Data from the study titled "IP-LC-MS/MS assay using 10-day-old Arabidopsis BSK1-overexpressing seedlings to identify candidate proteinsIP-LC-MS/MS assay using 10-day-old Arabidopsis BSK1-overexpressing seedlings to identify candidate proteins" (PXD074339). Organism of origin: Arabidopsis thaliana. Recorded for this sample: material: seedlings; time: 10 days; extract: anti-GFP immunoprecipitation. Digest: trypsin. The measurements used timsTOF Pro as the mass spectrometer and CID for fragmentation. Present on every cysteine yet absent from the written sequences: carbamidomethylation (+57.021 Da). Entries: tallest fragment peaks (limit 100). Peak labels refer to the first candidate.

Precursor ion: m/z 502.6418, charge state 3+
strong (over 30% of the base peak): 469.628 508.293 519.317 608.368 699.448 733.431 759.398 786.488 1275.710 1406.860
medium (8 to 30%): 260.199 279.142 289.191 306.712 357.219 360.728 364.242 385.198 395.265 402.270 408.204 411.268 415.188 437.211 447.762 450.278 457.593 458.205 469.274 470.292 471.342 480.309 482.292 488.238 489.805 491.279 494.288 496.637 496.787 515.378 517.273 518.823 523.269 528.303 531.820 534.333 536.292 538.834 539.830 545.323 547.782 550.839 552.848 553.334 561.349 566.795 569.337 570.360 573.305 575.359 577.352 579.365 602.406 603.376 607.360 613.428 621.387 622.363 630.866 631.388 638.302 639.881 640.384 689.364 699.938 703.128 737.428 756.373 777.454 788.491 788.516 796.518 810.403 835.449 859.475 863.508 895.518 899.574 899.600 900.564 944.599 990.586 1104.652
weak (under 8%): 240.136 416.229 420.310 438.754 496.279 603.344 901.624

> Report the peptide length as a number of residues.
Residue count: 14.

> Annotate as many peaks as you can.
289.191 y3 +AAK; 402.270 y4 +L; 306.712 y6²⁺ +PI; 699.448 y7 +S; 786.488 y8 +S; 899.574 y9 +I; 450.278 y9²⁺; 518.823 y10²⁺ +H; 575.359 y11²⁺ +L; 639.881 y12²⁺ +E; 1406.860 y13 +K; 357.219 b3 +VKE; 470.292 b4 +L; 607.360 b5 +H; 360.728 b6²⁺ +I; 447.762 b8²⁺ +SS; 496.279 b9²⁺ +P; 1104.652 b10 +I; 630.866 y12-H2O²⁺; 438.754 b8-H2O²⁺; 579.365 a5; 496.637 precursor-H2O³⁺; 411.268 internal-SPIL; 508.293 internal-KELH

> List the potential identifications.
* VKELHISSPILAAK | confident

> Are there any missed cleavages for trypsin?
No cut occurred after K2, so the count is 1.